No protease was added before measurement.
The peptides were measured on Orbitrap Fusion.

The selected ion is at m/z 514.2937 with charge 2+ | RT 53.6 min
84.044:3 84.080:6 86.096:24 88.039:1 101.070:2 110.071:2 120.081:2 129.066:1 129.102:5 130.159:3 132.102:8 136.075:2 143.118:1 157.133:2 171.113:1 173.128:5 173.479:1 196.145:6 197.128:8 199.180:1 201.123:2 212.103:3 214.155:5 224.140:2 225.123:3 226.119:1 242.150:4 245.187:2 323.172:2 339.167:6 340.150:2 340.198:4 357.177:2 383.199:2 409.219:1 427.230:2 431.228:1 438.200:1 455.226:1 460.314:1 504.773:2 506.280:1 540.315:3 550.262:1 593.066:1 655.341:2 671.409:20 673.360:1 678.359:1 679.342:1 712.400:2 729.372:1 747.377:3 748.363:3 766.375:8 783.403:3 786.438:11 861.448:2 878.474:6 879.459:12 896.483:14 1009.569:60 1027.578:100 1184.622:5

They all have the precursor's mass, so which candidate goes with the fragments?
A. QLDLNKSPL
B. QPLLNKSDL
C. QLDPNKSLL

C
Ion types: b and y; matched: 7 for A, 3 for B and 9 for C.

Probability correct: 99%
Ion assignments: {"immonium Q-NH3": 84.044, "immonium K-NH3": 84.080, "immonium L/I": 86.096, "immonium D": 88.039, "a1": 101.070, "y1": 132.102, "a2": 214.155, "b2-H2O": 224.140, "b2-NH3": 225.123, "b2": 242.150, "y2": 245.187, "b3-H2O": 339.167, "b3-NH3": 340.150, "internal PNK": 340.198, "b3": 357.177, "b7-H2O^2+": 383.199, "internal PNKS": 427.230, "internal DPNK": 455.226, "y4": 460.314, "internal PNKSL": 540.315, "b5-H2O": 550.262, "y6": 671.409, "b6-H2O": 678.359, "b6-NH3": 679.342, "b7-NH3": 766.375, "b7": 783.403, "y7": 786.438, "b8-H2O": 878.474, "b8-NH3": 879.459, "b8": 896.483, "precursor": 1027.578}